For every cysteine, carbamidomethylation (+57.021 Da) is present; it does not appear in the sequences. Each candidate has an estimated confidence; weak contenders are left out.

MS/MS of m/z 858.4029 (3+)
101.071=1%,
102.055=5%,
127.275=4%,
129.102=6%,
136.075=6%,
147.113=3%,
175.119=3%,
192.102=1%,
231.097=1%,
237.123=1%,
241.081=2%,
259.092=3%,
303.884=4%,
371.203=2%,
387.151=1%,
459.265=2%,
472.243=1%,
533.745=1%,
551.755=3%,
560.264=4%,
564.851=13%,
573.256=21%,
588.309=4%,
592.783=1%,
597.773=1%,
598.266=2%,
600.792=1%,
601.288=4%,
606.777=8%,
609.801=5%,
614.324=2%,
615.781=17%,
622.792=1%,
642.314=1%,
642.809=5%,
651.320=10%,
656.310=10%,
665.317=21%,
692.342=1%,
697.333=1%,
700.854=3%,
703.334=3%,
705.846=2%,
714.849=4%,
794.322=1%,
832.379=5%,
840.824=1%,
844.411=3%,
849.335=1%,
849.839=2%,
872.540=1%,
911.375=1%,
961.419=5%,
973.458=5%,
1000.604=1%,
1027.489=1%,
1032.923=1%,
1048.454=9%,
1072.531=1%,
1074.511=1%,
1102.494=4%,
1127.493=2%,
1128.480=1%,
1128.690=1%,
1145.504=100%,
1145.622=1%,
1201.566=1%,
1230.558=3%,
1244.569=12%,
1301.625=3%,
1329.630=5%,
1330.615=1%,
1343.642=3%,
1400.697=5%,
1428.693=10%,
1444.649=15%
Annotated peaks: 101.071 immonium Q, 102.055 immonium E, 175.119 y1, 231.097 int. TE, 241.081 int. EE-H2O, 259.092 int. EE, 371.203 b3, 387.151 int. EEQ, 459.265 y4, 551.755 b9²⁺, 573.256 y10²⁺, 588.309 y5, 606.777 b10-H2O²⁺, 614.324 b5, 615.781 b10²⁺, 622.792 y11²⁺, 656.310 b11-H2O²⁺, 665.317 b11²⁺, 703.334 y6, 705.846 b12-H2O²⁺, 714.849 b12²⁺, 832.379 y7, 844.411 b7, 961.419 y8, 973.458 b8, 1048.454 y9, 1074.511 a9, 1102.494 b9, 1127.493 y10-H2O, 1128.480 y10-NH3, 1145.504 y10, 1230.558 b10, 1244.569 y11, 1301.625 a11, 1329.630 b11, 1343.642 y12, 1400.697 a12, 1428.693 b12
Peptide matches:
1) (+42.01)-ATRKDTEEEQVVPSEEDEANVR (prob. 0.99)
Molecular formula: C104H169N31O45 | Calculated mass: 2572.1889 Da | Error: -0.8 ppm | Bonds covered: 15 of 21 | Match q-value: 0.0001 | Measured neutral mass: 2572.187 Da

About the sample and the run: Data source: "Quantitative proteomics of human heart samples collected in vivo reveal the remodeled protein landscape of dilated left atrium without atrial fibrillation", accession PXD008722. Organism of origin: Homo sapiens. Sample conditions: material: right atrium biopsy; clinical group: mitral valve regurgitation; fraction: 5. Digestion protease: trypsin. The spectra come from Q Exactive, and fragmentation was by HCD.